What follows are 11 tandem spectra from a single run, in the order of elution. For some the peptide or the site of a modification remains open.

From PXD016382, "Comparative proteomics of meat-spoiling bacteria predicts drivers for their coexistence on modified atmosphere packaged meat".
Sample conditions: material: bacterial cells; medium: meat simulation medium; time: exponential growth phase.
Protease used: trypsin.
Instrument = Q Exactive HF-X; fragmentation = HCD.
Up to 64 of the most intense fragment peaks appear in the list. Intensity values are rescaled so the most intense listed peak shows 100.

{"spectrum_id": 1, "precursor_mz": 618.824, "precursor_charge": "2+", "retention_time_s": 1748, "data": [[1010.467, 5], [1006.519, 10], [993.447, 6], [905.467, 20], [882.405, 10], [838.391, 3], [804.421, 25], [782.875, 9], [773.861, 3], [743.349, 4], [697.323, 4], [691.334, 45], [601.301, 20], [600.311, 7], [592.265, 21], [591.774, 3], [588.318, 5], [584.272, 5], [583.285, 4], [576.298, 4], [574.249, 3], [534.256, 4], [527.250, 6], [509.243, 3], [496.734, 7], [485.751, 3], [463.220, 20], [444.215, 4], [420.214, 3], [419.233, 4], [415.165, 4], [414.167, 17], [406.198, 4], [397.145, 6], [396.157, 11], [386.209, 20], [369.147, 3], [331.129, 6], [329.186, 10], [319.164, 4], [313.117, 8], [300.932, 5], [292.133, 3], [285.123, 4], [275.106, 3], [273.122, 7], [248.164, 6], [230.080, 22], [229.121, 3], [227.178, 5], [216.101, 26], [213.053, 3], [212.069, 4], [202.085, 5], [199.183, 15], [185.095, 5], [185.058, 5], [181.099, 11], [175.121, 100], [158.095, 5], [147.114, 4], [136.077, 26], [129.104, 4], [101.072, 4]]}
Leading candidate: LIQGQYDANSK (90%)
Calculated mass: 1235.6146 Da; Observed mass: 1235.633 Da; Stretches of unproven order: G4-Q5, A8-S10
Peak labels:
ion	m/z
Q immonium	101.072
y1-H2O+	129.104
Y immonium	136.077
y1+	147.114
a2+	199.183
b2+	227.178
y4+	419.233
y9-H2O++	496.734
y5+	534.256
y6+	697.323
y8+	882.405
y9-NH3+	993.447
y9+	1010.467
Probable co-eluting peptide: DNTTIVEGSGDK, charge 2, m/z 618.30; its peaks: b2+ 230.080, y3+ 319.164, b3+ 331.129, y4+ 406.198, y5+ 463.220, y6+ 592.265, y7+ 691.334, y8+ 804.421, y9+ 905.467, y10+ 1006.519

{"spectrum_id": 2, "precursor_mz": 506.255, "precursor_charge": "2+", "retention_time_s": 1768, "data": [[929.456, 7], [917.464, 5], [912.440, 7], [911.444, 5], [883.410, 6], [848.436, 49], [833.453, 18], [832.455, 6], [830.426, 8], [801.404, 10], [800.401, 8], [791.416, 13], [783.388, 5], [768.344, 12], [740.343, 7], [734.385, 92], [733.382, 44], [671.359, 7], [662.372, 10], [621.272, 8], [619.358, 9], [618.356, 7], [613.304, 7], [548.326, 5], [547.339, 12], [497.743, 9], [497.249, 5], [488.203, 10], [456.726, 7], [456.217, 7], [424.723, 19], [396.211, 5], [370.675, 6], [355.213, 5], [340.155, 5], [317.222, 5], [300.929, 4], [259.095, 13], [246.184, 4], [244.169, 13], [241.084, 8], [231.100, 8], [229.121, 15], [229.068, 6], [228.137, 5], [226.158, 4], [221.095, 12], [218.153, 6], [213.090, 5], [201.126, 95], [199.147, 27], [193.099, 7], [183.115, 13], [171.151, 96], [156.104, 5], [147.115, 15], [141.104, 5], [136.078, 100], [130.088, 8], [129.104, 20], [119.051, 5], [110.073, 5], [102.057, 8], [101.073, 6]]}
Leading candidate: YGEDRFPK (99%)
Calculated mass: 1010.4821 Da; Observed mass: 1010.495 Da; Stretches of unproven order: none
Peak labels:
ion	m/z
E immonium	102.057
y1-H2O+	129.104
y1-NH3+	130.088
Y immonium	136.078
y1+	147.115
a2+	193.099
b2+	221.095
y2-H2O+	226.158
y2+	244.169
y6++	396.211
y7++	424.723
p-H2O++	497.249
p-NH3++	497.743
y4+	547.339
b5+	621.272
y5+	662.372
a6+	740.343
b6+	768.344
y6+	791.416
y7-H2O+	830.426
y7+	848.436

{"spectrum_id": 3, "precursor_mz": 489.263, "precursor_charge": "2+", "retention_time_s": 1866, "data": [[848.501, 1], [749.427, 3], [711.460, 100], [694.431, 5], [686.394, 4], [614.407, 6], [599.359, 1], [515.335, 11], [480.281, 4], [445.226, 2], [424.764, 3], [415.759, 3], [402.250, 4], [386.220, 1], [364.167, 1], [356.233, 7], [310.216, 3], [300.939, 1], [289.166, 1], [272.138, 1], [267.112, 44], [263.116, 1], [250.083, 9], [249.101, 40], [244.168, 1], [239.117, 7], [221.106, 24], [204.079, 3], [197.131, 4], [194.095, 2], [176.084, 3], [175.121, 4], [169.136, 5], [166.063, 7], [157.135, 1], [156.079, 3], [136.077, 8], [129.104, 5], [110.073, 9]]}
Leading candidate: AGYSLQNPK (90%)
Calculated mass: 976.4978 Da; Observed mass: 976.511 Da; Stretches of unproven order: A1-Y3, L5-N7, P8-K9
Peak labels:
ion	m/z
y1-H2O+	129.104
Y immonium	136.077
y2+	244.168
y8-NH3++	445.226
y5+	599.359
y6+	686.394

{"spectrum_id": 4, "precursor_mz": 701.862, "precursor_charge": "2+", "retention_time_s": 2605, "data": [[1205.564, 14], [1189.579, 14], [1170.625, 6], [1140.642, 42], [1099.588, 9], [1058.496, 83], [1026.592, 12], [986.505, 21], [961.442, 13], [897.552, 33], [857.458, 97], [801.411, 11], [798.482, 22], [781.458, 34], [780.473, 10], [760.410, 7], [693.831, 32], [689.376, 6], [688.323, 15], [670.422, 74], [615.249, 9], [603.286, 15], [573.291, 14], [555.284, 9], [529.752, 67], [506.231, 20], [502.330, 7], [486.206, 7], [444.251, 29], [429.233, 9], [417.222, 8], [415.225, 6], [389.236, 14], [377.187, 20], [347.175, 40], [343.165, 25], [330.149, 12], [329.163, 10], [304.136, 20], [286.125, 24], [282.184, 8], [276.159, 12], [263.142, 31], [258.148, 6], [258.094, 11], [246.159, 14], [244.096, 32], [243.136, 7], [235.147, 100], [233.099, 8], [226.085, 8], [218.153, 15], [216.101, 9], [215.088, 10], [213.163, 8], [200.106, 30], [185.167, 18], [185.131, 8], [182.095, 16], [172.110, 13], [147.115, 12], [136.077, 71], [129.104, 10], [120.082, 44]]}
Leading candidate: MTALEPASLQDAR (90%)
Calculated mass: 1401.6922 Da; Observed mass: 1401.709 Da; Stretches of unproven order: M1-T2, A7-D11, A12-R13
Peak labels:
ion	m/z
b2-H2O+	215.088
b2+	233.099
y2+	246.159
b3-H2O+	286.125
b3+	304.136
b4+	417.222
y8++	429.233
y7+	760.410
y8+	857.458
y9+	986.505
y10+	1099.588
y11+	1170.625
Probable co-eluting peptide: YVNEVQPALIEK, charge 2, m/z 701.89; its peaks: y1+ 147.115, b2+ 263.142, y2+ 276.159, b3+ 377.187, y4+ 502.330, b4+ 506.231, y6+ 670.422, y7+ 798.482, y8+ 897.552, y9+ 1026.592, y10+ 1140.642

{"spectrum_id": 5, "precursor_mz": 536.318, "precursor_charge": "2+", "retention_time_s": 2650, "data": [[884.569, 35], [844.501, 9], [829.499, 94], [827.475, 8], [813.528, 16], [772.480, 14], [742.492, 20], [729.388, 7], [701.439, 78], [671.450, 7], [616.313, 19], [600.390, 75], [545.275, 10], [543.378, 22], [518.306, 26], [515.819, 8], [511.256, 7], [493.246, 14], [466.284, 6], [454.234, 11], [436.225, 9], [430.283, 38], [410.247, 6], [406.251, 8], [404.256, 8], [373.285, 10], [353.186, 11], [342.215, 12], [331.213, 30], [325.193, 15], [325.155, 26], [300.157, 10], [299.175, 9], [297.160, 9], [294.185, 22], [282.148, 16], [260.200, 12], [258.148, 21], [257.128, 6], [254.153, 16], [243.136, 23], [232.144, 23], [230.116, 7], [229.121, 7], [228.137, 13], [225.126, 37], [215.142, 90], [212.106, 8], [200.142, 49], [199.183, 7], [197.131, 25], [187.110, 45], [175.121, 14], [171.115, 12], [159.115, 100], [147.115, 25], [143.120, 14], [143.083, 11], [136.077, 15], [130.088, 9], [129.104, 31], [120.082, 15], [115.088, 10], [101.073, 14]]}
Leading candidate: ELGATGLVVGR (99%)
Calculated mass: 1070.6084 Da; Observed mass: 1070.621 Da; Stretches of unproven order: E1-L2, G6-L7
Peak labels:
ion	m/z
internal LG-CO	143.120
internal LG	171.115
y1+	175.121
internal GAT-H2O	212.106
a2+	215.142
b2-H2O+	225.126
internal GAT	230.116
y2+	232.144
b2+	243.136
b3-H2O+	282.148
b3+	300.157
y3+	331.213
y7-H2O++	342.215
b4-H2O+	353.186
y9-H2O++	406.251
y4+	430.283
b5-H2O+	454.234
b6-H2O+	511.256
y6+	600.390
y7+	701.439
y8+	772.480
y9+	829.499
Probable co-eluting peptide: SVAAAQGILIK, charge 2, m/z 535.84; its peaks: y1+ 147.115, b2+ 187.110, b3+ 258.148, y2+ 260.200, y3+ 373.285, y6+ 671.450, y7+ 742.492, y8+ 813.528, y9+ 884.569

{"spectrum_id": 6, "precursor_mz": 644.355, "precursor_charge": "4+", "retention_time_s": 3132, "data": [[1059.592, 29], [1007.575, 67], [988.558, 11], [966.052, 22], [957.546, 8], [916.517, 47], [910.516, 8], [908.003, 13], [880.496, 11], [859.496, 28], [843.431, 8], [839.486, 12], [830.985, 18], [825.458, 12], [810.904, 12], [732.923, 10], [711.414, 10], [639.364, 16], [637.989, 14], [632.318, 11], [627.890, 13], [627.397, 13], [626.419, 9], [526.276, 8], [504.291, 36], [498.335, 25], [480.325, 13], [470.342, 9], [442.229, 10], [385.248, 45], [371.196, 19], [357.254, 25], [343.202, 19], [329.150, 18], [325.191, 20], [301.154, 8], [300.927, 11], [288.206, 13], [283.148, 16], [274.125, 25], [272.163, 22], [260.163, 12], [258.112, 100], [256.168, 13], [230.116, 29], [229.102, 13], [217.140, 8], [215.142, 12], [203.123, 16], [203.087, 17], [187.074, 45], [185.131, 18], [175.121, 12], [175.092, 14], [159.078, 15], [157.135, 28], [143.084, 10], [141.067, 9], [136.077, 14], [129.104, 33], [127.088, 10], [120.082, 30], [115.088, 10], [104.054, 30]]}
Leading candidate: ADAIAAMVNGPVTEKVPASILQNHK (99%)
Calculated mass: 2573.3636 Da; Observed mass: 2573.391 Da; Stretches of unproven order: A1-D2, A5-M7, P11-V12, T13-V16, S19-I20, Q22-K25
Peak labels:
ion	m/z
M immonium	104.054
internal AA-CO	115.088
y1-H2O+	129.104
internal AA	143.084
internal AI-CO	157.135
a2+	159.078
internal AM-CO	175.092
internal AI	185.131
b2+	187.074
internal AM	203.087
a3+	230.116
internal AIA	256.168
b3+	258.112
internal ASI	272.163
internal AAM	274.125
a4+	343.202
b4+	371.196
internal ASIL	385.248
y9++	504.291
y4+	526.276
y5+	639.364
y13++	732.923
y15++	830.985
y7+	839.486
y16++	859.496
y17-NH3++	908.003
y8+	910.516
y17++	916.517
y18-NH3++	957.546
y18++	966.052
y9+	1007.575

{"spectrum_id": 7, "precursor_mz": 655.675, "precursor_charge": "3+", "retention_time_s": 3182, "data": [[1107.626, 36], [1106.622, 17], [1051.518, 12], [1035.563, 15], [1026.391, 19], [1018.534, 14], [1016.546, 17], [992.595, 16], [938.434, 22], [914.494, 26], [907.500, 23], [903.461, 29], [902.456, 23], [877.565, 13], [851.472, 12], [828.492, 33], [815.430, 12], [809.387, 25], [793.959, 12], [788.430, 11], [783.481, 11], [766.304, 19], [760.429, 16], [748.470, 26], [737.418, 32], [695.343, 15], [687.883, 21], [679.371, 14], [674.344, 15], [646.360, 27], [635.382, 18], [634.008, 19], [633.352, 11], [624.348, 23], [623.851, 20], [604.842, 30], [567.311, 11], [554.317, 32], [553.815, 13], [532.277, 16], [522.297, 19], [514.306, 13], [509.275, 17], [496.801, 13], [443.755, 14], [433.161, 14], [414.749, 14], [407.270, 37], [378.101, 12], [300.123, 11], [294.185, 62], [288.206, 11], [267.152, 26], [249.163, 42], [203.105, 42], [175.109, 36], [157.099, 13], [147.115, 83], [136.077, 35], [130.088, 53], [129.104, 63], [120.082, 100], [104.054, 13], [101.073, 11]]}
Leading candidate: FFLVHNGVIENYDELR (90%)
Calculated mass: 1963.9792 Da; Observed mass: 1964.003 Da; Stretches of unproven order: F1-G7, D13-E14, L15-R16
Peak labels:
ion	m/z
F immonium	120.082
Y immonium	136.077
a2+	267.152
y2+	288.206
y4+	532.277
y5+	695.343
y6+	809.387
b7+	815.430
b8+	914.494
y7+	938.434
y8+	1051.518
Probable co-eluting peptide: TTDDKLIDIFK, charge 2, m/z 654.86; its peaks: y1+ 147.115, b2+ 203.105, y2+ 294.185, y3+ 407.270, b4+ 433.161, y4+ 522.297, y5+ 635.382, b6+ 674.344, y6+ 748.470, b8+ 902.456, y9+ 1106.622

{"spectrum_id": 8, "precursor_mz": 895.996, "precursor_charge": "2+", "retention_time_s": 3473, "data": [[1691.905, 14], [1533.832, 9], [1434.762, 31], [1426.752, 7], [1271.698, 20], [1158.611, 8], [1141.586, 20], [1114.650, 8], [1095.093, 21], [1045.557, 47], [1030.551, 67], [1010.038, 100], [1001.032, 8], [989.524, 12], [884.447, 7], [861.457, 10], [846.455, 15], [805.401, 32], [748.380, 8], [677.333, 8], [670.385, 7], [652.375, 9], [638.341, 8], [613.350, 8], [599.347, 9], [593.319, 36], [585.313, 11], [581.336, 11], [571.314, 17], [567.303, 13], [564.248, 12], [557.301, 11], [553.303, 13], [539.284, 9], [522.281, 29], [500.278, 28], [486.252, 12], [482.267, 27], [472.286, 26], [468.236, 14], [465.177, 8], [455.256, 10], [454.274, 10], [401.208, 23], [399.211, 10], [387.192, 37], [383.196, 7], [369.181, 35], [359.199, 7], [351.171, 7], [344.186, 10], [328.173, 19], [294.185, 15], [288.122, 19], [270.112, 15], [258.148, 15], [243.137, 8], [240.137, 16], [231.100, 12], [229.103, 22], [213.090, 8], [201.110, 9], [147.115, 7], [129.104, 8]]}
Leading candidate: (pyro)-QHTDVLFIIQPVNQR (75%) or TELGSYPQIDIISRAK (5%)
Different peptides fit this precursor.
Observed mass: 1789.977 Da
Peak labels (best match):
ion	m/z
b4+	465.177
b5+	564.248
y5+	613.350
b6+	677.333
y9+	1114.650

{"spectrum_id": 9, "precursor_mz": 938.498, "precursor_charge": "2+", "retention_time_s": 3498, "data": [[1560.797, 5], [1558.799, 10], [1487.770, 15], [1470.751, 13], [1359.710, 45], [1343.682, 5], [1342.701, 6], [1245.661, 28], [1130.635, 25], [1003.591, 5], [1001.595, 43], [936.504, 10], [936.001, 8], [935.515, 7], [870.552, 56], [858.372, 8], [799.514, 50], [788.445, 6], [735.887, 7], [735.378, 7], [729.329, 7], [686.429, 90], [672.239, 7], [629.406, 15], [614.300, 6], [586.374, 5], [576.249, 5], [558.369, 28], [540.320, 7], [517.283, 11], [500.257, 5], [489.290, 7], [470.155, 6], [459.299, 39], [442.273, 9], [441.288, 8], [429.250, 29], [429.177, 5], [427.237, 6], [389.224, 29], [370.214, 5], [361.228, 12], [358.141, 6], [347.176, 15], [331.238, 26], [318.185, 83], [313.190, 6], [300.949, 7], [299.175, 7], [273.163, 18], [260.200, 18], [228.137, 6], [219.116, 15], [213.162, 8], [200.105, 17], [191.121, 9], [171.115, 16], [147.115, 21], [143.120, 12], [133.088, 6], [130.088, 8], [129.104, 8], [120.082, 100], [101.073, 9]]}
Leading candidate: GLFAQNDEMALGAVQALK (99%)
Calculated mass: 1874.9560 Da; Observed mass: 1874.981 Da; Stretches of unproven order: G1-L2
Peak labels:
ion	m/z
Q immonium	101.073
F immonium	120.082
y1-H2O+	129.104
y1-NH3+	130.088
a2+	143.120
y1+	147.115
b2+	171.115
internal FA-CO	191.121
internal AQ	200.105
internal FA	219.116
internal VQ	228.137
y2+	260.200
internal AVQ	299.175
internal QAL	313.190
b3+	318.185
y3+	331.238
internal FAQ	347.176
internal QND	358.141
a4+	361.228
internal AVQA	370.214
b4+	389.224
internal AQND	429.177
y4-H2O+	441.288
y4-NH3+	442.273
y4+	459.299
a5+	489.290
b5-NH3+	500.257
b5+	517.283
y5+	558.369
b6-NH3+	614.300
y6+	629.406
y7+	686.429
b7-NH3+	729.329
y14-H2O++	735.378
y8+	799.514
b8-NH3+	858.372
y9+	870.552
y10+	1001.595
y11+	1130.635
y12+	1245.661
y13+	1359.710
y14-NH3+	1470.751
y14+	1487.770
y15+	1558.799

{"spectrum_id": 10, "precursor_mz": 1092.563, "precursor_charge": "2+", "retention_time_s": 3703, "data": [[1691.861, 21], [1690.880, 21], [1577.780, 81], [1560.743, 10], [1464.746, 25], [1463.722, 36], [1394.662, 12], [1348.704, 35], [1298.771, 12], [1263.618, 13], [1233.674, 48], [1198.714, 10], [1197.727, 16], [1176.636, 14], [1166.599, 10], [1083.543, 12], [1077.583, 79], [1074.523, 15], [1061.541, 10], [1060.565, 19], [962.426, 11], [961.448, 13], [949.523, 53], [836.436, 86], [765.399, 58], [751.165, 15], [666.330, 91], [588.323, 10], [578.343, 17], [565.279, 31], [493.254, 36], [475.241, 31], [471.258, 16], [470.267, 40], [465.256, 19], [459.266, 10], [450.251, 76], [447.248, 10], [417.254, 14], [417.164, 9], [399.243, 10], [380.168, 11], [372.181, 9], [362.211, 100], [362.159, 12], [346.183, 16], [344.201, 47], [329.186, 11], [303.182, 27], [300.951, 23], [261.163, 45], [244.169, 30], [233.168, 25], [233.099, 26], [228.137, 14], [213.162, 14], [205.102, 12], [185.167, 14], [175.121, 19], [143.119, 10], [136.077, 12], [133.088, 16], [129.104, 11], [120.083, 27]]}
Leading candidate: LFTMINDDGVQLAVTDFGAR with an M+1 precursor (90%)
Calculated mass: 2182.0729 Da; Observed mass: 2183.111 Da (M+1 peak); Stretches of unproven order: L1-F2, G9-V10, G18-A19
Peak labels:
ion	m/z
F immonium	120.083
y1+	175.121
internal TM-CO	205.102
internal IN	228.137
internal TM	233.099
a2+	233.168
b2+	261.163
y3+	303.182
b3-H2O+	344.201
internal TMI	346.183
internal FTM-H2O	362.159
b3+	362.211
internal FTM	380.168
y4+	450.251
a4+	465.256
b4-H2O+	475.241
b4+	493.254
y5+	565.279
y6+	666.330
y7+	765.399
y8+	836.436
y9+	949.523
y10-NH3+	1060.565
y10+	1077.583
p-NH3++	1083.543
y12+	1233.674
y13+	1348.704
y14+	1463.722
y15-NH3+	1560.743
y15+	1577.780

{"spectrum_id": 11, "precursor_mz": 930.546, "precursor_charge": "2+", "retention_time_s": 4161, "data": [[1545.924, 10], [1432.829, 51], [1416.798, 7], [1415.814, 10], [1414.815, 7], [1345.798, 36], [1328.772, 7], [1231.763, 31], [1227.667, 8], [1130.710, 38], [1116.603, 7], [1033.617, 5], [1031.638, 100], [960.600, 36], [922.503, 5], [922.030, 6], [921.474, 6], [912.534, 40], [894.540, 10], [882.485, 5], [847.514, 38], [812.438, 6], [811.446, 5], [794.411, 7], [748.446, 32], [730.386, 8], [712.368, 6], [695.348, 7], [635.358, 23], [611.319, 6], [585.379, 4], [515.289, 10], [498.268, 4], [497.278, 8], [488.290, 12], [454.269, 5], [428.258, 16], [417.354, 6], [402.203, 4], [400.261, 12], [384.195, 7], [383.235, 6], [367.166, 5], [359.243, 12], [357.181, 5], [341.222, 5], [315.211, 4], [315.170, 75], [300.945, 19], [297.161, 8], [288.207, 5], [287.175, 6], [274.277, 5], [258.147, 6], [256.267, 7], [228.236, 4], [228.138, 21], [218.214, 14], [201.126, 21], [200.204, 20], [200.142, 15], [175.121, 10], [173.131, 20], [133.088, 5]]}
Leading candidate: SLNLSNTVAIVLFEALR (99%)
Calculated mass: 1859.0516 Da; Observed mass: 1859.077 Da; Stretches of unproven order: S1-L2
Peak labels:
ion	m/z
a2+	173.131
y1+	175.121
internal LN-CO	200.142
b2+	201.126
internal LN	228.138
a3+	287.175
y2+	288.207
b3-H2O+	297.161
b3+	315.170
internal LNL	341.222
y3+	359.243
a4+	400.261
internal SNTV	402.203
b4+	428.258
y4+	488.290
b5-H2O+	497.278
b5-NH3+	498.268
b5+	515.289
b6-H2O+	611.319
y5+	635.358
b7-H2O+	712.368
b7+	730.386
y6+	748.446
b8-H2O+	811.446
y7+	847.514
b9-H2O+	882.485
p-NH3++	922.030
y8+	960.600
y9+	1031.638
y10+	1130.710
y11+	1231.763
y12-NH3+	1328.772
y12+	1345.798
y13-H2O+	1414.815
y13-NH3+	1415.814
y13+	1432.829
y14+	1545.924